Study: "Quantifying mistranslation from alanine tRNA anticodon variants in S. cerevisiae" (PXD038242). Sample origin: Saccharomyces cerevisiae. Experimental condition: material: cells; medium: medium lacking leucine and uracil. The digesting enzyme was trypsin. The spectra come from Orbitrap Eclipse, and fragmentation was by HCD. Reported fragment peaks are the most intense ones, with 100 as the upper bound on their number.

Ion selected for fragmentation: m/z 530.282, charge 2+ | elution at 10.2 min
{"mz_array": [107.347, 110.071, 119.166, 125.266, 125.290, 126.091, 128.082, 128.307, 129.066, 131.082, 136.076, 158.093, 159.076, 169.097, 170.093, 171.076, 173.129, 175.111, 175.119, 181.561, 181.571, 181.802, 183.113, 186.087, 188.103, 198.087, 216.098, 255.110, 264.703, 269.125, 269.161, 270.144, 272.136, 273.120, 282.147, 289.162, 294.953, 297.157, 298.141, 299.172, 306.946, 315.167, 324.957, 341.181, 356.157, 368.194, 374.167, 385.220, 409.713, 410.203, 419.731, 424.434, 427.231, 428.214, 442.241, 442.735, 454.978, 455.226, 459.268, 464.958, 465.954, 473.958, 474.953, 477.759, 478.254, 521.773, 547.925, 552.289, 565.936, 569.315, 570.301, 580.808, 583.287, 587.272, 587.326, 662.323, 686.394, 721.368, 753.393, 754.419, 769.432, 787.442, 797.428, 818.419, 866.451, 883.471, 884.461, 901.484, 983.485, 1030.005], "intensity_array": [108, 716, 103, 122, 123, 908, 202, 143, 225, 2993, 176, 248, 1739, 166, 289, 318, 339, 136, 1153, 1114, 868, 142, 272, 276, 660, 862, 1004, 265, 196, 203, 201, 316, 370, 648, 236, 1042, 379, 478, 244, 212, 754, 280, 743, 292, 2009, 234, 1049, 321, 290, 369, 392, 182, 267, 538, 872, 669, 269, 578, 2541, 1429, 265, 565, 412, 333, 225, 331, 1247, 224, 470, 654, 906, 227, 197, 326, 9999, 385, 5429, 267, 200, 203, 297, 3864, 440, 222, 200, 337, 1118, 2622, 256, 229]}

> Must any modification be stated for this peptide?
Yes, it has acetylation on K7.

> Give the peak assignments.
175.119 -> y1 +R, 289.162 -> y2 +N, 459.268 -> y3 +K[Acetyl], 587.326 -> y4 +Q, 686.394 -> y5 +V, 787.442 -> y6 +T, 901.484 -> y7 +N, 159.076 -> b2 +SA, 273.120 -> b3 +N, 374.167 -> b4 +T, 158.093 -> y1-NH3, 272.136 -> y2-NH3, 442.241 -> y3-NH3, 569.315 -> y4-H2O, 570.301 -> y4-NH3, 769.432 -> y6-H2O, 385.220 -> y6-H2O²⁺, 883.471 -> y7-H2O, 884.461 -> y7-NH3, 442.735 -> y7-NH3²⁺, 477.759 -> y8-H2O²⁺, 478.254 -> y8-NH3²⁺, 255.110 -> b3-H2O, 356.157 -> b4-H2O, 455.226 -> b5-H2O, 583.287 -> b6-H2O, 753.393 -> b7-H2O, 131.082 -> a2, 521.773 -> precursor-NH3²⁺, 186.087 -> int(AN), 188.103 -> int(NT-CO), 198.087 -> int(NT-H2O), 216.098 -> int(NT), 297.157 -> int(NTV-H2O), 299.172 -> int(QK[Acetyl]), 315.167 -> int(NTV), 126.091 -> imm K(ac)-NH3

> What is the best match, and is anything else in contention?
{"SANTVQK[Acetyl]NR": 0.99}